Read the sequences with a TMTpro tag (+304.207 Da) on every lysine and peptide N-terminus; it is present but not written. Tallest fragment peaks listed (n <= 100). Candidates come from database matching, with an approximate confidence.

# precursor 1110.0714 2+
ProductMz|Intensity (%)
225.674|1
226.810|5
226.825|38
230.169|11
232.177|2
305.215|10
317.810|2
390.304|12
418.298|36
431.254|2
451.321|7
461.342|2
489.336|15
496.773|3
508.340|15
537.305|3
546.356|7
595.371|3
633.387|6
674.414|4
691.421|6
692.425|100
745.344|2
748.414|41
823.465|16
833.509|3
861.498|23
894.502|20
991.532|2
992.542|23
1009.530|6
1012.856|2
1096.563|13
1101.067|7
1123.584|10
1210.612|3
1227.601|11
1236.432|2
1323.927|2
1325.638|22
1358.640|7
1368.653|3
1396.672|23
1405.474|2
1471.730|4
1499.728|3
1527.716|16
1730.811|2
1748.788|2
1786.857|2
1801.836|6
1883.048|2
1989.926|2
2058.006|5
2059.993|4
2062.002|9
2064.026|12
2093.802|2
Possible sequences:
1) IAGSDIMMSDAMPSGK (confident)
Error: -0.5 ppm
Explained intensity: 79%
Backbone bonds with an ion: 15 of 15
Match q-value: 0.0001
Stretches of unproven order: none
Assigned peaks:
y4 692.425
b5 748.414
b1 418.298
b6 861.498
b11 1396.672
b7 992.542
b10 1325.638
y6 894.502
b12 1527.716
y5 823.465
b2 489.336
y2 508.340
y8 1096.563
a1 390.304
y9 1227.601
cleaved tag 305.215
b8 1123.584
y10 1358.640
precursor-H2O(2+) 1101.067
y1 451.321
b3 546.356
y7 1009.530
y15 1801.836
b4 633.387
y11 1471.730
y4-H2O 674.414
b9 1210.612
a6 833.509
y3 595.371
a12 1499.728
a2 461.342
y14 1730.811

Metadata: Digestion of the proteins employed trypsin. The peptides were measured on Orbitrap Fusion Lumos.